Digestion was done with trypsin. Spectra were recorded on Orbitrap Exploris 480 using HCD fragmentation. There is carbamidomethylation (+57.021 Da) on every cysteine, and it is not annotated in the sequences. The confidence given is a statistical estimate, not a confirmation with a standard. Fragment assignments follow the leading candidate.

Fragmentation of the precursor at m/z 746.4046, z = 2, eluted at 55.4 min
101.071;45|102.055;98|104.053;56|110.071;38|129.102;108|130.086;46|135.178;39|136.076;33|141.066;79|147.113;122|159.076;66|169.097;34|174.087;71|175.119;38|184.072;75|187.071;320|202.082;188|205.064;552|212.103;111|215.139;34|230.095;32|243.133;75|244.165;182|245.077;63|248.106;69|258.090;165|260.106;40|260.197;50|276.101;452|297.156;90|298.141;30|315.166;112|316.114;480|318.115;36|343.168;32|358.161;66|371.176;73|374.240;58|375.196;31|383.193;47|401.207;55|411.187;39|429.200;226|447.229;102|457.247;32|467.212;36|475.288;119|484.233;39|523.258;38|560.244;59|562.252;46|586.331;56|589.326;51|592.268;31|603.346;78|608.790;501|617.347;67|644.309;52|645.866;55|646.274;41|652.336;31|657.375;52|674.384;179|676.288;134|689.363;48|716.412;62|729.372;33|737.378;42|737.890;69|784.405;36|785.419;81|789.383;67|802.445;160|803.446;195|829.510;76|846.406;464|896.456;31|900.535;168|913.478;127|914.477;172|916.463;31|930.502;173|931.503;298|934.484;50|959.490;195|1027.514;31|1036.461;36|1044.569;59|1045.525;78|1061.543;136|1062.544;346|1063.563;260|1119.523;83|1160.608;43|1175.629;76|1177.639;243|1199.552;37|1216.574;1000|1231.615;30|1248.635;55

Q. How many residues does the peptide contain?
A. Residues: 13.

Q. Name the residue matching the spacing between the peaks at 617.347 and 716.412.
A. The distance between the peaks is 99.065, which fits the residue mass of valine (V), 99.068.

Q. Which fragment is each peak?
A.
y1	147.113
y2	244.165
y5	617.347
y6	716.412
y8	900.535
y10	1177.639
y10 2+	589.326
y11 2+	645.866
b2	202.082
b3	315.166
b5	592.268
b11	1248.635
y1-H2O	129.102
y1-NH3	130.086
y10-NH3	1160.608
b2-H2O	184.072
b3-H2O	297.156
b3-NH3	298.141
b11-NH3	1231.615
a2	174.087
prec-NH3 2+	737.890
immonium M	104.053
immonium Y	136.076

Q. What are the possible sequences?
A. {"NSINYALVNKMPK": "99%"}
Probably co-isolated: ADELMQQAQTNLK (2+), giving b2 187.071, y2 260.197, b3 316.114, y3 374.240, b4 429.200, y4 475.288, y5 603.346, y6 674.384, y7 802.445, y8 930.502, y9 1061.543